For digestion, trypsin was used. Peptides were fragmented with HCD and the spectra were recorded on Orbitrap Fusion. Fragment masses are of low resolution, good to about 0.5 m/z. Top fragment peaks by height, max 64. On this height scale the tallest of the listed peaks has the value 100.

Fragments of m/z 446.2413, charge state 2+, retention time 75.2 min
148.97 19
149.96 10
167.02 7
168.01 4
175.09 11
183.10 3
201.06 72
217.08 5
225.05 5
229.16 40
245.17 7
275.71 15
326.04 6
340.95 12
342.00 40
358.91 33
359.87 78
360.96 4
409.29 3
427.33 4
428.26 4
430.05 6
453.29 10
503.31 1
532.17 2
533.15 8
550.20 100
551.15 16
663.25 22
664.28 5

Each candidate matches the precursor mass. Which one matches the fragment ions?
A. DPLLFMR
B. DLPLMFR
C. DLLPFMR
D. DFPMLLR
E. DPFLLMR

Candidate C. Matched ions (b and y): 3 for A, 5 for B, 7 for C, 3 for D and 3 for E.

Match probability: 98%
Interpreted peaks:
| m/z | ion |
|---|---|
| 175.09 | y1 |
| 201.06 | a2 |
| 229.16 | b2 |
| 275.71 | y4^2+ |
| 342.00 | b3 |
| 453.29 | y3 |
| 532.17 | y4-18 |
| 533.15 | y4-17 |
| 550.20 | y4 |
| 551.15 | y4 M+1 |
| 663.25 | y5 |
| 664.28 | y5 M+1 |